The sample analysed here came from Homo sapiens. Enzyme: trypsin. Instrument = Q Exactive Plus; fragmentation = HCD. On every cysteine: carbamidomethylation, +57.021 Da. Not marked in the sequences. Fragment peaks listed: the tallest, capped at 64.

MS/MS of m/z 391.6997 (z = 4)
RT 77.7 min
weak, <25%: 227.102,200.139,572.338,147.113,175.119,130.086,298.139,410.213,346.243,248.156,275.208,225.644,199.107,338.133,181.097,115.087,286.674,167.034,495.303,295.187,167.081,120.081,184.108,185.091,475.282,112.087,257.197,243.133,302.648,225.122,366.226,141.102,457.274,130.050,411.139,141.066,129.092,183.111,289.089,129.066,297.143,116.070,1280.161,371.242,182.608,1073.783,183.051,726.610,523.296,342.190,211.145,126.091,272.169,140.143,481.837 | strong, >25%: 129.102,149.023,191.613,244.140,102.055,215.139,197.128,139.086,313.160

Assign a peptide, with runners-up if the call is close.
SRS[+79.9663]PLELEPEAKK (confidence 98%)

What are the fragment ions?
129.102 [y1-H2O]; 244.140 [b2]; 102.055 [imm E]; 313.160 [b3-H3PO4]; 572.338 [y5]; 147.113 [y1]; 130.086 [y1-NH3]; 298.139 [int PEA]; 410.213 [b4-H3PO4]; 346.243 [y3]; 275.208 [y2]; 286.674 [y5 2+]; 475.282 [y4]; 112.087 [imm R-NH3]; 257.197 [y2-H2O]; 457.274 [y4-H2O]; 411.139 [b3]; 523.296 [b5-H3PO4]; 342.190 [y6-H2O 2+]

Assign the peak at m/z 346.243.
m/z 346.243 corresponds to y3, i.e. the last 3 residues (AKK), charge 1+.

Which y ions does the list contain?
y1, y2, y3, y4 and y5.